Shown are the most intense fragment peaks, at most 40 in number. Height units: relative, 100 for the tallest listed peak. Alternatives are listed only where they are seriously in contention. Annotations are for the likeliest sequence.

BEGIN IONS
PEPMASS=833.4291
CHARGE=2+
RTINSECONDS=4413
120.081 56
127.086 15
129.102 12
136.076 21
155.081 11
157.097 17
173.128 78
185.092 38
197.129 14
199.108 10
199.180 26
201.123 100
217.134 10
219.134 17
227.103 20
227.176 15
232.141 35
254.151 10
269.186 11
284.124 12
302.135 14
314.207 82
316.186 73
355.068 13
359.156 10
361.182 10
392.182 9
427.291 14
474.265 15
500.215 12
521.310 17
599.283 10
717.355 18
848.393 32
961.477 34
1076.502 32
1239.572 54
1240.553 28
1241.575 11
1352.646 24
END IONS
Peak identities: 232.141 [y2], 361.182 [y3], 474.265 [y4], 717.355 [y6], 848.393 [y7], 961.477 [y8], 1076.502 [y9], 1239.572 [y10], 1352.646 [y11], 201.123 [b2], 314.207 [b3], 427.291 [b4], 173.128 [a2], 199.180 [internal LI-CO], 227.176 [internal LI], 392.182 [internal IYD], 136.076 [Imm-Y]
Match: SLIIYDIMNELEGR
Confidence in the match: 0.99
Mods: none; Share of listed intensity explained: 58%; Taxon: Mus musculus; Observed mass: 1664.844 Da; Specificity: one end was not made by the enzyme; Residues the ladder does not order: S1-L2, N9-E10, G13-R14

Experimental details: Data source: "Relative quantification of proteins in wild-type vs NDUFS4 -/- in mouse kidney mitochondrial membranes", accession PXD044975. The sample was obtained from Mus musculus. Sample conditions: material: kidney mitochondrial membranes; genotype: wild type; health: healthy; time: age 4-5 weeks. Digested with trypsin. How were the spectra acquired? On Q Exactive HF, using HCD.